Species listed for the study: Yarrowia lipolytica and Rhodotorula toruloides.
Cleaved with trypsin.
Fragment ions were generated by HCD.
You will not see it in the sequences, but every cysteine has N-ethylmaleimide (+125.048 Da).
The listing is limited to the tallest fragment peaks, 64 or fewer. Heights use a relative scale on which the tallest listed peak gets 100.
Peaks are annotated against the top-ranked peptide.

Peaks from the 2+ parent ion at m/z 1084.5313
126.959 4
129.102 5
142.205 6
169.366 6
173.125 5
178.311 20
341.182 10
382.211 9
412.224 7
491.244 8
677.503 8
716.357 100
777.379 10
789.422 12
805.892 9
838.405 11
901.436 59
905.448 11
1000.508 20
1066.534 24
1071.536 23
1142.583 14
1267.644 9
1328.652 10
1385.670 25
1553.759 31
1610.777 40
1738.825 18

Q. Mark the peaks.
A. 491.244 (y4), 716.357 (y6 +PQ), 901.436 (y8 +GQ), 1000.508 (y9 +V), 1071.536 (y10 +A), 1142.583 (y11 +A), 1328.652 (y13 +GE), 1385.670 (y14 +G), 1553.759 (y16 +PA), 777.379 (y16 2+), 1610.777 (y17 +G), 805.892 (y17 2+), 1738.825 (y19 +GA), 905.448 (y20 2+ +A), 1267.644 (b16), 129.102 (y1-H2O), 341.182 (b4-H2O), 412.224 (b5-H2O), 382.211 (internal-VGQP)

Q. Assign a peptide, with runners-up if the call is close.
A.
1) SASIAGAGPAGGEAAVGQPQQESK: 99%

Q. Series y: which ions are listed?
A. y4, y6, y8, y9, y10, y11, y13, y14, y16, y17, y19 and y20.